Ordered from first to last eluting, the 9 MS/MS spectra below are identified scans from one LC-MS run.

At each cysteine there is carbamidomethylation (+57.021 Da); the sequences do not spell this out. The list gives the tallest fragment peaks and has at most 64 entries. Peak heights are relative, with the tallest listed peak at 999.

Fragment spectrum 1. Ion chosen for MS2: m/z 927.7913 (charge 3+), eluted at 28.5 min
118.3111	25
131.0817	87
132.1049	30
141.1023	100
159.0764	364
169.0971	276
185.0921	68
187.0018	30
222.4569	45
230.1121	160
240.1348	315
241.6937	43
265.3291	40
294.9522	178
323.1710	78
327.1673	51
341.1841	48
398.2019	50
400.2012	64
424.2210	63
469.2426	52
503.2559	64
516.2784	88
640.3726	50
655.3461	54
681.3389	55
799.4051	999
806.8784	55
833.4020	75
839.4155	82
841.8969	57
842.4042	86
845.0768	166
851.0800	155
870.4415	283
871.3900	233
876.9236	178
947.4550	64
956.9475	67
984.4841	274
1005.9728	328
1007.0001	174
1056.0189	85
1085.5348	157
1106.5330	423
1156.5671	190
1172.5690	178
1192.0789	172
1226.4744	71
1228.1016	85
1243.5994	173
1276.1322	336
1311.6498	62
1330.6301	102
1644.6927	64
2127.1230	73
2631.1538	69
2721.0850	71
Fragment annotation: 503.2559 = y5, 799.4051 = y8, 400.2012 = y8 2+, 870.4415 = y9, 984.4841 = y10, 1085.5348 = y11, 1172.5690 = y12, 1243.5994 = y13, 1330.6301 = y14, 841.8969 = y17 2+, 1005.9728 = y20 2+, 1156.5671 = y23 2+, 1192.0789 = y24 2+, 1276.1322 = y26 2+, 1311.6498 = y27 2+, 159.0764 = b2, 230.1121 = b3, 327.1673 = b4, 398.2019 = b5, 469.2426 = b6, 839.4155 = b18-H2O 2+, 947.4550 = b20-NH3 2+, 131.0817 = a2, 141.1023 = int. AP-CO, 169.0971 = int. AP, 185.0921 = int. SP, 240.1348 = int. AAP, 341.1841 = int. PAAT, 842.4042 = y17 2+ M+1
Sequences that fit:
#1 SAAPAATTVVQTHSQSASTNAPAQGSSPR picked at isotope +1 | 90%
Matched intensity: 65%
Order not shown by the fragments: S1-A2, T7-V9, V10-T12, H13-Q15, P22-Q24, G25-R29

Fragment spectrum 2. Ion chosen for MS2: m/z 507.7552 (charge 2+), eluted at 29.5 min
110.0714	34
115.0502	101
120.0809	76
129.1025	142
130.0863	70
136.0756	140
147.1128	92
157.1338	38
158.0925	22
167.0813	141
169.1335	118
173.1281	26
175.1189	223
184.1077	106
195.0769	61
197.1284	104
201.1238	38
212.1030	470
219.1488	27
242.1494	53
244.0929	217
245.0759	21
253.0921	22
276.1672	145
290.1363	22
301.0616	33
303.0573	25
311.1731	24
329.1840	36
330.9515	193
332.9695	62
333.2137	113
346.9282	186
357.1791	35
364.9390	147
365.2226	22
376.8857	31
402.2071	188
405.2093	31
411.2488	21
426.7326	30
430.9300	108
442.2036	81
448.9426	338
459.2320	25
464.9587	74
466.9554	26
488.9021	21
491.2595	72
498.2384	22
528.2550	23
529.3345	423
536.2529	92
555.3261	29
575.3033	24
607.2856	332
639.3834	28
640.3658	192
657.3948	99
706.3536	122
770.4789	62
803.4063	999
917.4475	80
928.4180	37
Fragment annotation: 175.1189 = y1, 276.1672 = y2, 405.2093 = y3, 536.2529 = y4, 607.2856 = y5, 706.3536 = y6, 803.4063 = y7, 402.2071 = y7 2+, 917.4475 = y8, 459.2320 = y8 2+, 212.1030 = b2, 158.0925 = y1-NH3, 195.0769 = b2-NH3, 184.1077 = a2, 169.1335 = int. PV-CO, 197.1284 = int. PV, 311.1731 = int. NPV
Sequences that fit:
#1 PNPVAMETR | 99%
Matched intensity: 45%
Order not shown by the fragments: none

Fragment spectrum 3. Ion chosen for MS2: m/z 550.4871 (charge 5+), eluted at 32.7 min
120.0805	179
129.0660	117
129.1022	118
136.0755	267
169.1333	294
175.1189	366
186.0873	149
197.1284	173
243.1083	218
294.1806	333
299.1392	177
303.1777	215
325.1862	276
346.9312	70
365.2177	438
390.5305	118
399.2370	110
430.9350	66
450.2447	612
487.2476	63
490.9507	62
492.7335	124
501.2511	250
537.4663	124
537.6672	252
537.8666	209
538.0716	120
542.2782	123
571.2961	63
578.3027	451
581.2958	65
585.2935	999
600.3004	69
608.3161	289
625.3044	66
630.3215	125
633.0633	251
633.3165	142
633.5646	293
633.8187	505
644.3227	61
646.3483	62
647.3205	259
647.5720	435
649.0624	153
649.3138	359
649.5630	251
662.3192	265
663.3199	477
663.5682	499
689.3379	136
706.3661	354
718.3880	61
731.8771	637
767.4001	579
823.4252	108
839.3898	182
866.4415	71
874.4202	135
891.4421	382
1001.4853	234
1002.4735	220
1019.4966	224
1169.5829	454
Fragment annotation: 175.1189 = y1, 303.1777 = y2, 450.2447 = y3, 578.3027 = y4, 706.3661 = y5, 891.4421 = y7, 1019.4966 = y8, 608.3161 = y10 2+, 243.1083 = b3, 1001.4853 = b10, 501.2511 = b10 2+, 1169.5829 = b12, 585.2935 = b12 2+, 390.5305 = b12 3+, 633.8187 = b13 2+, 731.8771 = b15 2+, 767.4001 = b16 2+, 689.3379 = y5-NH3, 874.4202 = y7-NH3, 1002.4735 = y8-NH3, 492.7335 = b10-NH3 2+, 625.3044 = b13-NH3 2+, 169.1333 = int. PV-CO, 186.0873 = int. GQ, 197.1284 = int. PV, 294.1806 = int. PPV, 325.1862 = int. PVQ, 365.2177 = int. APPV, 120.0805 = Imm-F
Sequences that fit:
#1 GGQVVQSHAHPAPPVAPVQGQQQFQR | 99%
Matched intensity: 61%
Order not shown by the fragments: G1-Q3, V4-H10, P11-A12, P14-V15, P17-V18, G20-Q21

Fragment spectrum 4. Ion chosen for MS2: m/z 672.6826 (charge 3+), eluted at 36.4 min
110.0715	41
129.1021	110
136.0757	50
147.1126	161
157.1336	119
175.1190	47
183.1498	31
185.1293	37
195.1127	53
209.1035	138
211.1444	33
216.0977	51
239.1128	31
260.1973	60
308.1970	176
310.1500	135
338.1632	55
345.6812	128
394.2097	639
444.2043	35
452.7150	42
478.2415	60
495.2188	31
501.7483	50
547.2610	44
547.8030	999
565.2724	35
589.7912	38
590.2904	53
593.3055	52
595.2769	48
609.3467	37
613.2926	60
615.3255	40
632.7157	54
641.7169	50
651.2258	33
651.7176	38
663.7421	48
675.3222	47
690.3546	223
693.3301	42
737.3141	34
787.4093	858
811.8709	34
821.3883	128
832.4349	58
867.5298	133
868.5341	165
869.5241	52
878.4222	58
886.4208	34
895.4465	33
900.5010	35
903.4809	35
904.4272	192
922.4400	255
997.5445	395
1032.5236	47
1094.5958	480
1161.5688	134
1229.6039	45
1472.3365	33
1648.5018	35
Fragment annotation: 175.1190 = y1, 593.3055 = y5, 690.3546 = y6, 345.6812 = y6 2+, 787.4093 = y7, 394.2097 = y7 2+, 900.5010 = y8, 997.5445 = y9, 1094.5958 = y10, 547.8030 = y10 2+, 209.1035 = b2, 310.1500 = b3, 478.2415 = b5, 565.2724 = b6, 693.3301 = b7, 821.3883 = b8, 922.4400 = b9, 615.3255 = b12 2+, 547.2610 = b6-H2O, 675.3222 = b7-H2O, 338.1632 = b7-H2O 2+, 904.4272 = b9-H2O, 452.7150 = b9-H2O 2+, 183.1498 = int. PL-CO, 195.1127 = int. PP, 211.1444 = int. PL, 216.0977 = int. SQ, 239.1128 = int. HT, 308.1970 = int. PPL, 613.2926 = int. PASQQT, 110.0715 = Imm-H, 136.0757 = Imm-Y
Sequences that fit:
#1 AHTPASQQTPPLPPYASPR | 99%
Matched intensity: 74%
Order not shown by the fragments: A1-H2, P4-A5, Y15-P18

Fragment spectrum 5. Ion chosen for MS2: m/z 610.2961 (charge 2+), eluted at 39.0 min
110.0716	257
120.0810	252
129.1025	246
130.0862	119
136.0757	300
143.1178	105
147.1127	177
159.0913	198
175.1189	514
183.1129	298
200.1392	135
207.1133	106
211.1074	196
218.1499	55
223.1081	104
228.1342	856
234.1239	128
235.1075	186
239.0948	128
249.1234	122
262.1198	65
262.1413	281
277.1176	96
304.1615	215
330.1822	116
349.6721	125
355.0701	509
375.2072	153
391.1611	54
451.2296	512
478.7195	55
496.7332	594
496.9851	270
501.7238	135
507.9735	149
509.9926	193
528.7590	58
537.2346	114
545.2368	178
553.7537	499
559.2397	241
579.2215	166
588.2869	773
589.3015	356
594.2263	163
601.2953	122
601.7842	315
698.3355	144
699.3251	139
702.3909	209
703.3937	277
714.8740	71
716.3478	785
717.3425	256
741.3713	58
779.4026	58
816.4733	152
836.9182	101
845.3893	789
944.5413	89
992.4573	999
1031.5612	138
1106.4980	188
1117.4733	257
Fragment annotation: 175.1189 = y1, 304.1615 = y2, 451.2296 = y3, 588.2869 = y4, 716.3478 = y5, 845.3893 = y6, 992.4573 = y7, 496.7332 = y7 2+, 1106.4980 = y8, 553.7537 = y8 2+, 228.1342 = b2, 698.3355 = y5-H2O, 699.3251 = y5-NH3, 349.6721 = y5-H2O 2+, 545.2368 = y8-NH3 2+, 211.1074 = b2-NH3, 200.1392 = a2, 601.2953 = parent-H2O 2+, 601.7842 = parent-NH3 2+, 234.1239 = int. NF-CO, 249.1234 = int. FE-CO, 262.1198 = int. NF, 277.1176 = int. FE, 391.1611 = int. NFE, 110.0716 = Imm-H, 120.0810 = Imm-F
Sequences that fit:
#1 LNFEQHFER | 99%
Matched intensity: 58%
Order not shown by the fragments: none

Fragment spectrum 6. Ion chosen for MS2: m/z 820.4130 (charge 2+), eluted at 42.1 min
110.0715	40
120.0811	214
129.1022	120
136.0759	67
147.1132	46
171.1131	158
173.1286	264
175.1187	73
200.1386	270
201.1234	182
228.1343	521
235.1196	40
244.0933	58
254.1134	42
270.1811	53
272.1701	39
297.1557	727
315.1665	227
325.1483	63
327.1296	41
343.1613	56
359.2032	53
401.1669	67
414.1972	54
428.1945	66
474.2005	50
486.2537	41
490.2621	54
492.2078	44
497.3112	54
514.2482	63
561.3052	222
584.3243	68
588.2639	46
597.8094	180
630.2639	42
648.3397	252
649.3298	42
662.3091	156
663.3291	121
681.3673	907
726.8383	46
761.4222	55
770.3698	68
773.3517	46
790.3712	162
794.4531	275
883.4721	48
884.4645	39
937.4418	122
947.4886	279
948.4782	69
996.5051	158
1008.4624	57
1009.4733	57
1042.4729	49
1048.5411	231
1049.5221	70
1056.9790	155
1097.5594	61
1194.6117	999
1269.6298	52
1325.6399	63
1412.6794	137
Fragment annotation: 175.1187 = y1, 272.1701 = y2, 359.2032 = y3, 681.3673 = y7, 794.4531 = y8, 996.5051 = y10, 1097.5594 = y11, 1194.6117 = y12, 597.8094 = y12 2+, 1325.6399 = y13, 663.3291 = y13 2+, 1412.6794 = y14, 228.1343 = b2, 315.1665 = b3, 297.1557 = b3-H2O, 428.1945 = b4-H2O, 200.1386 = a2, 173.1286 = int. LS-CO, 201.1234 = int. LS, 401.1669 = int. PTSD, 514.2482 = int. PTSDL
Sequences that fit:
#1 NLSMPTSDLPPGASPR | 99%
Matched intensity: 59%
Order not shown by the fragments: N1-L2, S7-D8, P10-A13

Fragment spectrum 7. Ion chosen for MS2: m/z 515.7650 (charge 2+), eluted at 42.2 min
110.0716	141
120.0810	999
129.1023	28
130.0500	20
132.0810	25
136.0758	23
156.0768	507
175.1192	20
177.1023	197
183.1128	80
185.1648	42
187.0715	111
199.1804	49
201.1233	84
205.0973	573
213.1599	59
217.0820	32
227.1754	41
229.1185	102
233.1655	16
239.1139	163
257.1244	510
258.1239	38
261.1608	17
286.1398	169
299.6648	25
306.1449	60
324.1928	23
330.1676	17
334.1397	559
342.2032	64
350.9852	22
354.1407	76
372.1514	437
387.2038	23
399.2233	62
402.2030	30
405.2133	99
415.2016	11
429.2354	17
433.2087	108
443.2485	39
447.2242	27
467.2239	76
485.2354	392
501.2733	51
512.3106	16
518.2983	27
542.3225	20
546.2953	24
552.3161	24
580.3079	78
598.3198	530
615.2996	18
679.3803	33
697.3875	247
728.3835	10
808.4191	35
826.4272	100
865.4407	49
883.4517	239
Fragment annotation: 156.0768 = y1, 257.1244 = y2, 372.1514 = y3, 485.2354 = y4, 598.3198 = y5, 299.6648 = y5 2+, 697.3875 = y6, 826.4272 = y7, 883.4517 = y8, 205.0973 = b2, 334.1397 = b3, 433.2087 = b4, 546.2953 = b5, 239.1139 = y2-H2O, 354.1407 = y3-H2O, 467.2239 = y4-H2O, 580.3079 = y5-H2O, 679.3803 = y6-H2O, 808.4191 = y7-H2O, 865.4407 = y8-H2O, 415.2016 = b4-H2O, 177.1023 = a2, 306.1449 = a3, 405.2133 = a4, 518.2983 = a5, 185.1648 = int. VL-CO, 187.0715 = int. GE, 199.1804 = int. LI-CO, 201.1233 = int. EV-CO, 213.1599 = int. VL, 217.0820 = int. DT, 227.1754 = int. LI, 229.1185 = int. EV, 286.1398 = int. GEV, 324.1928 = int. EVL-H2O, 330.1676 = int. IDT, 342.2032 = int. EVL, 399.2233 = int. GEVL, 443.2485 = int. LIDT, 110.0716 = Imm-H, 120.0810 = Imm-F
Sequences that fit:
#1 FGEVLIDTH | 99%
Matched intensity: 93%
Order not shown by the fragments: none

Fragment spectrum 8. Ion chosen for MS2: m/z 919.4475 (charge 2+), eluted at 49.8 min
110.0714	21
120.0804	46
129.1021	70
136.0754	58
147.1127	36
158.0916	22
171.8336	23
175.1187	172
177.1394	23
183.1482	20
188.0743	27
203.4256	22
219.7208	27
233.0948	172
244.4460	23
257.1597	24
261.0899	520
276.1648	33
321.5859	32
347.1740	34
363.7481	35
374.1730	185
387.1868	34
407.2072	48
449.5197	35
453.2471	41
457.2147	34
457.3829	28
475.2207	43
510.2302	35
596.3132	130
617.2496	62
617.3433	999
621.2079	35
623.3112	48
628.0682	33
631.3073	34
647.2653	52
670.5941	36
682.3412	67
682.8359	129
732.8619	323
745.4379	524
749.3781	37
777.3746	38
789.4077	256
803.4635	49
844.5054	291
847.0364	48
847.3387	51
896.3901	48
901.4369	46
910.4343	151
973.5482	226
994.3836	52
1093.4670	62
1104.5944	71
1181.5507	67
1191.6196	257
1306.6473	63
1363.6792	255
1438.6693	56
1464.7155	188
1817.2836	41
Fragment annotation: 175.1187 = y1, 276.1648 = y2, 407.2072 = y3, 617.3433 = y5, 745.4379 = y6, 844.5054 = y7, 973.5482 = y8, 1104.5944 = y9, 1191.6196 = y10, 596.3132 = y10 2+, 1306.6473 = y11, 1363.6792 = y12, 682.3412 = y12 2+, 1464.7155 = y13, 732.8619 = y13 2+, 789.4077 = y14 2+, 261.0899 = b2, 374.1730 = b3, 475.2207 = b4, 647.2653 = b6, 994.3836 = b9, 158.0916 = y1-NH3, 457.2147 = b4-H2O, 847.3387 = b8-H2O, 233.0948 = a2, 910.4343 = parent-H2O 2+, 387.1868 = int. LTGD
Sequences that fit:
#1 MELTGDSMEVKPIMTR | 99%
Matched intensity: 77%
Order not shown by the fragments: M1-E2, P12-I13

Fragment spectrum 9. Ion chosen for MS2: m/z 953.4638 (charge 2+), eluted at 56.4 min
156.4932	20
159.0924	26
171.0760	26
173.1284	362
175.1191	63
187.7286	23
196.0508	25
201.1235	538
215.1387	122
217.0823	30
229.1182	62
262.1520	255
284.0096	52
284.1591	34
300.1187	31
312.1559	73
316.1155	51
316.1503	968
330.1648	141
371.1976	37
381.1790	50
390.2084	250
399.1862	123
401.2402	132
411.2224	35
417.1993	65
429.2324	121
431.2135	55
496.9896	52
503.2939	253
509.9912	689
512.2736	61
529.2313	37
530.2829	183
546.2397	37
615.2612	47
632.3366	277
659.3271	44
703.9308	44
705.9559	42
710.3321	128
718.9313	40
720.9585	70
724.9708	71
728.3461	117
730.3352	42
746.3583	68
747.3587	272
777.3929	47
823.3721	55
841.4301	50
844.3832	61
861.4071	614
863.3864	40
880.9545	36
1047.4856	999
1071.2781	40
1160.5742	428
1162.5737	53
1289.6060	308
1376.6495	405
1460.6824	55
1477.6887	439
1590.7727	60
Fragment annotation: 175.1191 = y1, 262.1520 = y2, 390.2084 = y3, 503.2939 = y4, 632.3366 = y5, 747.3587 = y6, 861.4071 = y7, 1047.4856 = y8, 1160.5742 = y9, 1289.6060 = y10, 1376.6495 = y11, 1477.6887 = y12, 1590.7727 = y13, 201.1235 = b2, 316.1503 = b3, 429.2324 = b4, 530.2829 = b5, 746.3583 = b7, 730.3352 = y6-NH3, 844.3832 = y7-NH3, 1460.6824 = y12-NH3, 411.2224 = b4-H2O, 512.2736 = b5-H2O, 728.3461 = b7-H2O, 841.4301 = b8-H2O, 173.1284 = a2, 401.2402 = a4, 215.1387 = int. IT, 217.0823 = int. SE, 229.1182 = int. ID, 312.1559 = int. DIT-H2O, 330.1648 = int. DIT, 417.1993 = int. DITS, 431.2135 = int. ITSE, 159.0924 = Imm-W
Sequences that fit:
#1 SIDITSELWNDELQSR | 99%
Matched intensity: 80%
Order not shown by the fragments: S1-I2

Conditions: The sample was sourced from Homo sapiens. Which fragmentation method? HCD.